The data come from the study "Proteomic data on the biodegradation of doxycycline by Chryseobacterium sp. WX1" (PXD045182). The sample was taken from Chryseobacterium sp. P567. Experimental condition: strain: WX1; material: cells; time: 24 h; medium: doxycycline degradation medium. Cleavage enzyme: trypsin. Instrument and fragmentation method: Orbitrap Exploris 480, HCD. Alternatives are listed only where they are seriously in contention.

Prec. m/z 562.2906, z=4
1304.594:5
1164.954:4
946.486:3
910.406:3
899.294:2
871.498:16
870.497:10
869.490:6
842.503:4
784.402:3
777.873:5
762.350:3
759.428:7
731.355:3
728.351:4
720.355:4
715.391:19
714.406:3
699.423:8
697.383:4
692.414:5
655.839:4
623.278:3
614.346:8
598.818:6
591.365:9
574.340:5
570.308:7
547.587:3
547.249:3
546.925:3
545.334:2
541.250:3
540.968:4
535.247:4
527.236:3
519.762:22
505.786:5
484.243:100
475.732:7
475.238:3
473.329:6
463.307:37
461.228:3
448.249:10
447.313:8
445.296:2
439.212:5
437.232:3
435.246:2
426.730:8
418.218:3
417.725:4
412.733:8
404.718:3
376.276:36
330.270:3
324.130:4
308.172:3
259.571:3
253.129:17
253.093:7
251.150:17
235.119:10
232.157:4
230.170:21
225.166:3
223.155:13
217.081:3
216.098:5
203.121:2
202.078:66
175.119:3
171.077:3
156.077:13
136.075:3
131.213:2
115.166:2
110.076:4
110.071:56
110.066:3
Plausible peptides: {"HLGMVDK[+229.1629]EGNEDTQSK[+229.1629]": "99%"}
Chemical formula: C88[13C]8H158N24[15N]2O33S
Theoretical neutral mass: 2245.1414 Da
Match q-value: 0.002
Fragment matches: 376.276 is y1+ +K[+229.1629], 463.307 is y2+ +S, 232.157 is y2++, 591.365 is y3+ +Q, 692.414 is y4+ +T, 251.150 is b2+ +HL, 308.172 is b3+ +G, 439.212 is b4+ +M, 505.786 is b7++ +VDK[+229.1629], 570.308 is b8++ +E, 598.818 is b9++ +G, 655.839 is b10++ +N, 720.355 is b11++ +E, 777.873 is b12++ +D, 445.296 is y2-H2O+, 574.340 is y3-NH3+, 223.155 is a2+, 110.071 is H immonium, 230.170 is intact tag